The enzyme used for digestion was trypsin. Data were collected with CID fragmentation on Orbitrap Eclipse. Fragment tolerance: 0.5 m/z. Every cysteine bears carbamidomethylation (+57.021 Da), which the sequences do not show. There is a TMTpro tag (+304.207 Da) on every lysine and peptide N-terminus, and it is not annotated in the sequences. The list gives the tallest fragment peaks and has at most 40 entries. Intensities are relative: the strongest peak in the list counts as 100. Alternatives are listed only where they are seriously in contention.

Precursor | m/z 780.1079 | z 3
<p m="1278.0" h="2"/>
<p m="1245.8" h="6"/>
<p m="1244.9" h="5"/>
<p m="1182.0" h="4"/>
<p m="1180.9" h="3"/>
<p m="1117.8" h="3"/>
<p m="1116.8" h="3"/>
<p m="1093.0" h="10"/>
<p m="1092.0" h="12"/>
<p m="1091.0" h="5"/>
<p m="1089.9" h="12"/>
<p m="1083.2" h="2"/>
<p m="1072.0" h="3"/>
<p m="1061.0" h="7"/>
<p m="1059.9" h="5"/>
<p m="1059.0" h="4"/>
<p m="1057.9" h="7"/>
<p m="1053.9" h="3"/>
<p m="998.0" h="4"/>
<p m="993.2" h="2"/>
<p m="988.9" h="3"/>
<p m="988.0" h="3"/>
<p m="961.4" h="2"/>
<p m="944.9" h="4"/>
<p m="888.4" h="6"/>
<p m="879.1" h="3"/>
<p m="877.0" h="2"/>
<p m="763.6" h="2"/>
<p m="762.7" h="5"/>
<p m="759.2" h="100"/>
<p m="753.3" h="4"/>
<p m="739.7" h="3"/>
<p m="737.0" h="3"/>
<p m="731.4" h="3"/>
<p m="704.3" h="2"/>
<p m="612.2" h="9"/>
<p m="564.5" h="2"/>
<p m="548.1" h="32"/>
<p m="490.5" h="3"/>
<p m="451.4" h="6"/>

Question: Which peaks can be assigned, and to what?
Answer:
| m/z | ion |
|---|---|
| 490.5 | b3 2+ +LKE |
| 548.1 | b4 2+ +D |
| 612.2 | b5 2+ +Q |
| 753.3 | b7 2+ +PW |

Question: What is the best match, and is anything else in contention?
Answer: LKEDQPWM(+15.99)VIEGIR (secure)